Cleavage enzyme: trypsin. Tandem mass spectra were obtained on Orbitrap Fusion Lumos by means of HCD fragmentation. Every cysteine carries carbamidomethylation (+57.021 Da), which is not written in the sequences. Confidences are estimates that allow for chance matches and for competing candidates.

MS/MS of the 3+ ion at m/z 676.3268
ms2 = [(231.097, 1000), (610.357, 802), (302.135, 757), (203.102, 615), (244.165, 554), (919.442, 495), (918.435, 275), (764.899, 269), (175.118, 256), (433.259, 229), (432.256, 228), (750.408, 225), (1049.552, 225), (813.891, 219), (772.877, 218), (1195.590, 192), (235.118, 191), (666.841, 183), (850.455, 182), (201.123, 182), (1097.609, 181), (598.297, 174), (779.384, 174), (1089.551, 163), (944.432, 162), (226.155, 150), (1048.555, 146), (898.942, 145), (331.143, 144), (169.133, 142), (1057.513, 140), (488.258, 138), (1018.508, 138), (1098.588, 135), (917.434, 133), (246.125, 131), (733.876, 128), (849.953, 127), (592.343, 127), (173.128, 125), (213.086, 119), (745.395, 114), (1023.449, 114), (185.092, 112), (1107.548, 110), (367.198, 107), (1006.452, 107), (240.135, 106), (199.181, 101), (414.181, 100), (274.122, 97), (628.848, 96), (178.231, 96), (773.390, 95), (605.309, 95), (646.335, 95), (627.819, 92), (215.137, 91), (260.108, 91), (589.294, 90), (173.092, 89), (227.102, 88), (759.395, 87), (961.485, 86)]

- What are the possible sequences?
  TEAVCLSAPHLAS[+79.9663]PPATPK
Confidence in the match: 99%
Next best: none found

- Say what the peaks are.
  int(AT)	173.092
int(LS-CO)	173.128
int(LS)	201.123
a2	203.102
b2-H2O	213.086
y2-H2O	226.155
b2	231.097
int(PH)	235.118
y2	244.165
int(CL-CO)	246.125
int(VC)	260.108
int(CL)	274.122
b3	302.135
int(AVC)	331.143
int(PPAT)	367.198
y9-H3PO4++	432.256
y11-H2O++	589.294
y6-H2O	592.343
y11++	598.297
y6	610.357
y14++	733.876
y8-H3PO4	750.408
y15-H3PO4++	764.899
y15++	813.891
y17-H3PO4++	849.953
y17-H3PO4++ M+1	850.455
y17++	898.942
y9	961.485
y11-H3PO4	1097.609
y11	1195.590

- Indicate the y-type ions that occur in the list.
  y2, y6, y9, y11, y14, y15 and y17.

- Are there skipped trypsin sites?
  No, none.

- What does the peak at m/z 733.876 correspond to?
  The ion at m/z 733.876 is y14++, corresponding to the last 14 residues (LSAPHLASPPATPK), charge 2+.